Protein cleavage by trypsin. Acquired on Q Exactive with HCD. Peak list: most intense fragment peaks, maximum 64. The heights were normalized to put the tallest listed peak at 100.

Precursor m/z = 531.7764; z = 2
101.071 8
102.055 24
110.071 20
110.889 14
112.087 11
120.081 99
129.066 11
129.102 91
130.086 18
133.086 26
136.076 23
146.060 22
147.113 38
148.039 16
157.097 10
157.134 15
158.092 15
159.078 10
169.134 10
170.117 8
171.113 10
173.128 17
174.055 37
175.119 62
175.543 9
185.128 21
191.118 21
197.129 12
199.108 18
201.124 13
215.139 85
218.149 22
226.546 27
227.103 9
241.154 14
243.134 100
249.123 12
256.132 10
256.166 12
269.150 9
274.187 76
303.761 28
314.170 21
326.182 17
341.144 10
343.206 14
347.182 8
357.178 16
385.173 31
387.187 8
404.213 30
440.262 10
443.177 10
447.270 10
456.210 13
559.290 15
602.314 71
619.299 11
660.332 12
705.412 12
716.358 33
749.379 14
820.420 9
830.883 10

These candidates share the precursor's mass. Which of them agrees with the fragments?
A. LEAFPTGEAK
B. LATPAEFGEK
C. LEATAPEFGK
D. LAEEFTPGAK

A
Looking at matched b and y ions, we get 9 for A, 2 for B, 5 for C and 5 for D.

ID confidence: 99%
Fragment ions: 102.055 [immonium E]; 120.081 [immonium F]; 129.102 [y1-H2O]; 130.086 [y1-NH3]; 147.113 [y1]; 201.124 [y2-NH3]; 215.139 [a2]; 218.149 [y2]; 243.134 [b2]; 314.170 [b3]; 385.173 [internal PTGE]; 387.187 [y4-NH3]; 404.213 [y4]; 456.210 [internal PTGEA]; 602.314 [y6]; 716.358 [b7]; 749.379 [y7]; 820.420 [y8]